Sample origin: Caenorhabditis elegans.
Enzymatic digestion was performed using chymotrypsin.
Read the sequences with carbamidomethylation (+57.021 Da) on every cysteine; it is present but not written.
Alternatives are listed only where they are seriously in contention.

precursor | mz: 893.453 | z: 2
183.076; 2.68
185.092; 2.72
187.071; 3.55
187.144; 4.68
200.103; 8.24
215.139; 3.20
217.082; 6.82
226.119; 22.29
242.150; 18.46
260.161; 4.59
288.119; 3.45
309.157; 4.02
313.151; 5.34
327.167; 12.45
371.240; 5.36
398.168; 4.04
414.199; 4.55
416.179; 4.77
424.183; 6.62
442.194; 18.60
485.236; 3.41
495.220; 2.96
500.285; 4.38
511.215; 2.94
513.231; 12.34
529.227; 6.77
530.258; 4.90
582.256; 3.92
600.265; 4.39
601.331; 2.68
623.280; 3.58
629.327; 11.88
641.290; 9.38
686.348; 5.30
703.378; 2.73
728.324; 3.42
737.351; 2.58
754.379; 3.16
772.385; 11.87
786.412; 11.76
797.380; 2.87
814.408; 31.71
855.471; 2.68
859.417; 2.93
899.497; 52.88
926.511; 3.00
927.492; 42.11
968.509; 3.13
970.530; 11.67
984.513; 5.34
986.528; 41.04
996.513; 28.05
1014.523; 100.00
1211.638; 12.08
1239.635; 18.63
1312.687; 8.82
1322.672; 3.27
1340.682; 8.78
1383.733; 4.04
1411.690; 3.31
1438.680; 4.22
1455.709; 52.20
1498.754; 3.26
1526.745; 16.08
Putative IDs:
1. TIREEGQISPQTDAQL (prob. 99%)
Modified residues: none; Molecular formula: C74H124N22O29; Backbone bonds with an ion: 12 of 15; Precursor neutral mass: 1784.891 Da; Stretches of unproven order: T1-I2, P10-Q11, Q15-L16
Fragment ions: internal SP at 185.092, internal EG at 187.071, a2 at 187.144, internal AQ at 200.103, b2 at 215.139, internal TD at 217.082, internal PQ at 226.119, y2-H2O at 242.150, y2 at 260.161, internal TDA at 288.119, internal PQT-H2O at 309.157, internal SPQ at 313.151, internal PQT at 327.167, b3 at 371.240, internal SPQT at 414.199, internal QTDA at 416.179, internal PQTD at 442.194, b4 at 500.285, internal PQTDA at 513.231, a5 at 601.331, b5 at 629.327, internal PQTDAQ at 641.290, b6 at 686.348, y7-H2O at 754.379, y7 at 772.385, a7 at 786.412, b7-NH3 at 797.380, b7 at 814.408, y8 at 859.417, a8 at 899.497, b8 at 927.492, a9 at 986.528, b9-H2O at 996.513, b9 at 1014.523, a11 at 1211.638, b11 at 1239.635, a12 at 1312.687, b12-H2O at 1322.672, b12 at 1340.682, b13-NH3 at 1438.680, b13 at 1455.709, a14 at 1498.754, b14 at 1526.745